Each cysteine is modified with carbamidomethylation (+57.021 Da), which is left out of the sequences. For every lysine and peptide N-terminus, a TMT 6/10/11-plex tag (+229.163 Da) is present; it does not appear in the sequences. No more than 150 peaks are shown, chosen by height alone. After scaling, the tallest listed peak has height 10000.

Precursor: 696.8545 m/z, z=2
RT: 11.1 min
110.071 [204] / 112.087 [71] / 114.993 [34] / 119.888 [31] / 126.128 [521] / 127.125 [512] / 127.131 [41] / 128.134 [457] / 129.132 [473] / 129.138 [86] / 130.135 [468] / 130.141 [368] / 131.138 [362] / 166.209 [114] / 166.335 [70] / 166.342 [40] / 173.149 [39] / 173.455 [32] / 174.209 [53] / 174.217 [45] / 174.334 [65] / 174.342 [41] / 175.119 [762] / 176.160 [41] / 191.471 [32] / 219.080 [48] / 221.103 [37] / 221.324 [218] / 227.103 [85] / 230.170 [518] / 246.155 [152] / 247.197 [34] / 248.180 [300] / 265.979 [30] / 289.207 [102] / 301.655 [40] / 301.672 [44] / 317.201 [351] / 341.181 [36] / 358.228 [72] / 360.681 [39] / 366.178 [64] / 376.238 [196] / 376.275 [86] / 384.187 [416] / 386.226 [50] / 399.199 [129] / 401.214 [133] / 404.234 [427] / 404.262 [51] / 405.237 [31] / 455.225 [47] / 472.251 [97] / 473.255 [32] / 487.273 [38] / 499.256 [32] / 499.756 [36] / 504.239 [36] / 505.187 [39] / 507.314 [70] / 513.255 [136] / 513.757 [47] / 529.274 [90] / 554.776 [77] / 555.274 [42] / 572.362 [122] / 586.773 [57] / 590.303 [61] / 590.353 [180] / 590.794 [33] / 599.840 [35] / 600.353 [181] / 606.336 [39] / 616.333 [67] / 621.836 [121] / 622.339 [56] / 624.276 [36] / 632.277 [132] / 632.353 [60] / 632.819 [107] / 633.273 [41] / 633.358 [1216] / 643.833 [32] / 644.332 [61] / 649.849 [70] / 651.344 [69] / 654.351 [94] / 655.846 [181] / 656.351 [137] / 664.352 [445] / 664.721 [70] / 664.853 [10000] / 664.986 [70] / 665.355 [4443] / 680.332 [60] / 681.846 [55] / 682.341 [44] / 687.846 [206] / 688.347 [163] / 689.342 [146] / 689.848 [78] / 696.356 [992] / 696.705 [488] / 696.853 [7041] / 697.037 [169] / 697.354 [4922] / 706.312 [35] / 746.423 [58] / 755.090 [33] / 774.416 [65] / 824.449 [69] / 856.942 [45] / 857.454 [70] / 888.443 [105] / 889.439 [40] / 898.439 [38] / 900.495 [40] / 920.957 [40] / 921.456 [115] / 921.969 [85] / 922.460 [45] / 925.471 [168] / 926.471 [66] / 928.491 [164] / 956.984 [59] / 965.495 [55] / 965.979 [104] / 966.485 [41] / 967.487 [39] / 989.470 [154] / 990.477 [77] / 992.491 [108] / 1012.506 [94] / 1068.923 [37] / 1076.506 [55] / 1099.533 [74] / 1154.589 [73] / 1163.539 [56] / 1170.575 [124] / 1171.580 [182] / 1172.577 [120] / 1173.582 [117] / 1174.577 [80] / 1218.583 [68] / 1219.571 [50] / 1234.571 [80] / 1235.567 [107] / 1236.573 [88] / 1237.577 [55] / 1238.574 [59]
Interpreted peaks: 175.12 y1 +R | 401.21 y3 +PE | 472.25 y4 +A | 706.31 y6 +SM(ox) | 989.47 y9 +PVS | 1076.51 y10 +S | 317.20 b1 +S | 404.23 b2 +S | 600.35 b4 +PV | 774.42 b6 +SS | 921.46 b7 +M(ox) | 992.49 b8 +A | 1218.58 b10 +PE | 384.19 y3-NH3 | 455.23 y4-NH3 | 925.47 y9-CH4SO | 1012.51 y10-CH4SO | 386.23 b2-H2O | 857.45 b7-CH4SO | 928.49 b8-CH4SO | 1154.59 b10-CH4SO | 289.21 a1 | 376.24 a2 | 572.36 a4 | 746.42 a6 | 664.85 p-CH4SO++ | 687.85 p-H2O++ | 696.85 p++ | 112.09 imm R-NH3 | 230.17 intact tag | 126.13 reporter ion | 127.13 reporter ion | 127.13 reporter ion | 128.13 reporter ion | 129.13 reporter ion | 129.14 reporter ion | 130.14 reporter ion | 130.14 reporter ion | 131.14 reporter ion | 405.24 b2 isotope | 473.26 y4 isotope | 665.36 p-CH4SO++ isotope | 688.35 p-H2O++ isotope | 697.35 p++ isotope | 922.46 b7 isotope | 926.47 y9-CH4SO isotope | 990.48 y9 isotope
Peptide: SSPVSSM(ox)APER
Reliability: 99%
Not ruled out: none
PTMs: oxidation on M7; Elemental formula: C54[13C]4H98N15[15N]O21S; Monoisotopic mass: 1391.6918 Da; Error: +1.9 ppm; Bonds covered: 8 of 10; Neutral mass: 1391.694 Da; Order not shown by the fragments: P3-V4, P9-E10

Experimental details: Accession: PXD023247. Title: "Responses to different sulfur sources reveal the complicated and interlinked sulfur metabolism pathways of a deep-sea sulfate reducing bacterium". Species of origin: Oceanidesulfovibrio marinus. Conditions of this sample: run type: fraction series; strain: CS1; material: cells. The proteins were cleaved with trypsin. The measurements used Q Exactive Plus as the mass spectrometer and HCD for fragmentation.